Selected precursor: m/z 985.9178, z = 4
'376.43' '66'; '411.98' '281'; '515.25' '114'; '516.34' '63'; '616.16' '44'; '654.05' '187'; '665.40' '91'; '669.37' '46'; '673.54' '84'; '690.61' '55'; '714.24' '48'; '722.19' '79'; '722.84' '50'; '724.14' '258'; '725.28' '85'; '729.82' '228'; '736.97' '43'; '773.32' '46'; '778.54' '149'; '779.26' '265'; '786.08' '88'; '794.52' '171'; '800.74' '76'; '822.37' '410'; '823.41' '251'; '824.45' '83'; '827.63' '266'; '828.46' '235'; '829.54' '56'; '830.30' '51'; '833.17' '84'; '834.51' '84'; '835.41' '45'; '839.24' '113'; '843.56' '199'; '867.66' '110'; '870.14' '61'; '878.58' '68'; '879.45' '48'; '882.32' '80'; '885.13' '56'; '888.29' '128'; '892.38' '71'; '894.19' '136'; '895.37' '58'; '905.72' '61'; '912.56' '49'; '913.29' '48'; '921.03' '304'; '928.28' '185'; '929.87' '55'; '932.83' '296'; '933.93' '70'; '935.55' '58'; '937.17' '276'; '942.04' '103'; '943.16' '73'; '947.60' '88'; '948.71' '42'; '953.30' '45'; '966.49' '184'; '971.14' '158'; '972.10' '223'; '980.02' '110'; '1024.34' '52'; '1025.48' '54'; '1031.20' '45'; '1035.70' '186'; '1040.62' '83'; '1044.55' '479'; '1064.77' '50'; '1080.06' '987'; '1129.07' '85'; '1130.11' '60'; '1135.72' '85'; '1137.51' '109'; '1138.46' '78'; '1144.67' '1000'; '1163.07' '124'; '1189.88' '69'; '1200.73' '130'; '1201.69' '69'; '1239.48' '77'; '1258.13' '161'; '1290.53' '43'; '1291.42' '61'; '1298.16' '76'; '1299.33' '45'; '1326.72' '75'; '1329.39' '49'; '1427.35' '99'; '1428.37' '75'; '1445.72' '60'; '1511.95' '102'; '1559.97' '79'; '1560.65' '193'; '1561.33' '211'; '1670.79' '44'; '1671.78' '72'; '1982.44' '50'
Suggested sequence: [TMT6plex]-S[Phospho]AS[Phospho]S[Phospho]ES[Phospho]EAENLEAQPQSTVRPEEIPPIPENR - 95%
Mods: a TMT 6/10/11-plex tag on the N-terminus, phosphorylation on S1, phosphorylation on S3, phosphorylation on S4 and phosphorylation on S6; Molecular formula: C149[13C]4H251N42[15N]O70P4; Calculated monoisotopic mass: 3939.6458 Da; Share of listed intensity explained: 32%; Cleavages seen: 13 of 30; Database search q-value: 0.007; Organism: Homo sapiens; Order not shown by the fragments: S1-A8, L11-E12, A13-Q14, S17-V19, P21-E22, P25-I27, P28-R31
Fragment annotation:
411.98,y7^2
515.25,y4
654.05,y17^3
665.40,b9-98^2
724.14,y12^2
822.37,y7
823.41,y7 isotope
867.66,y15^2
913.29,b5-18
935.55,y8
971.14,y17-18^2
980.02,y17^2
1040.62,b15^2
1064.77,y9
1080.06,y19^2
1200.73,y21^2
1258.13,y22^2
1290.53,y11
1298.16,b8
1299.33,b8 isotope
1329.39,b9-98
1427.35,b9
1428.37,b9 isotope
1561.33,y27-18^2
1982.44,b14

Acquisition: Taxon: Homo sapiens. The sample: strain: HEK293T; material: cells; extract: phosphopeptide enrichment (Fe-NTA); fraction: 3. Enzymatic digestion was performed using trypsin. Instrument: Orbitrap Fusion Lumos (fragmentation by CID). Fragment tolerance: 0.5 m/z.